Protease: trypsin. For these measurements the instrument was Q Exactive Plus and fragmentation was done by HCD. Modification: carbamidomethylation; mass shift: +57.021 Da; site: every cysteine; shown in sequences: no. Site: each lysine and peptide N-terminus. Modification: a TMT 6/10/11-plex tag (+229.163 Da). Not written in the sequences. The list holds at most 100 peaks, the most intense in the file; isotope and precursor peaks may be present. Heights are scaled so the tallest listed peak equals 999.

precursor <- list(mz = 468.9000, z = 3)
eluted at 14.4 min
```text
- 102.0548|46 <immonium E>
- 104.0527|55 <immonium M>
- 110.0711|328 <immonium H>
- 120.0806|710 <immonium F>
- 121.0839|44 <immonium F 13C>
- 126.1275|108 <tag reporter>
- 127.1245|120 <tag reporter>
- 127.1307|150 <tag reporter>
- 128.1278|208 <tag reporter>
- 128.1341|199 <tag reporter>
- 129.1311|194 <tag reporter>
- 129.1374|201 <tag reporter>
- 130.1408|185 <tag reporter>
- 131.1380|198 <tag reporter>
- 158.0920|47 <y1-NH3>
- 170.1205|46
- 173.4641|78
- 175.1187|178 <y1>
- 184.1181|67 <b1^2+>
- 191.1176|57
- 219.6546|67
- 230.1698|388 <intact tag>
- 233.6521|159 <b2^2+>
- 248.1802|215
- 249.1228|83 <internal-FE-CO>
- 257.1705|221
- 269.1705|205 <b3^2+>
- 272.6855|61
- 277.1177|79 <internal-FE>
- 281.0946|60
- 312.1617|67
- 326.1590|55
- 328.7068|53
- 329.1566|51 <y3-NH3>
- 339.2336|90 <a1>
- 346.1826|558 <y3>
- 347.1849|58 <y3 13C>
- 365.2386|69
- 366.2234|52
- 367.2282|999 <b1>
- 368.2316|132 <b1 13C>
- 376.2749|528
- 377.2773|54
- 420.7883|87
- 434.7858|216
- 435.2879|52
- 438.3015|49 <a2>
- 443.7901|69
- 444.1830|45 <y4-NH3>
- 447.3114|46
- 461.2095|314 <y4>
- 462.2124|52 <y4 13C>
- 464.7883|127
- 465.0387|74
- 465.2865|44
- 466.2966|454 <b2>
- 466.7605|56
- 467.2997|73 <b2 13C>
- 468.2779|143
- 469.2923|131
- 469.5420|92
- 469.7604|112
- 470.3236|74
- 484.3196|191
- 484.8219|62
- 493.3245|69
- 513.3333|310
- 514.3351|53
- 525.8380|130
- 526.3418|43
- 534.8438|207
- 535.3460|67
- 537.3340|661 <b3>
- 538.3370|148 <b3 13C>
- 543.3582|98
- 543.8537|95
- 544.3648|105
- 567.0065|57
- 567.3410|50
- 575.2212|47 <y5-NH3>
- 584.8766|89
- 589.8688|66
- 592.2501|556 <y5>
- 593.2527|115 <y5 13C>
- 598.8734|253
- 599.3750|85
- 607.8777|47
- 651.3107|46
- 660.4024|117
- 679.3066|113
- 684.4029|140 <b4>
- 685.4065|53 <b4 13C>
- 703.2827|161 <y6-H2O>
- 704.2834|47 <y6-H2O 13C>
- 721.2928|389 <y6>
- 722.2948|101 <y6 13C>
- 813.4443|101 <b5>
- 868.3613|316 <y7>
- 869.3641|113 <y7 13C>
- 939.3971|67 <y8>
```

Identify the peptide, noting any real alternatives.
HVAFEMDGNR [99%]

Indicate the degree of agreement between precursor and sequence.
Taking 468.9012 as the calculated m/z, the error equals -2.6 ppm.

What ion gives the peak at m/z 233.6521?
You are looking at b2^2+ at m/z 233.6521, which corresponds to the first 2 residues (HV), charge 2+.

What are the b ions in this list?
b1, b2, b3, b4 and b5.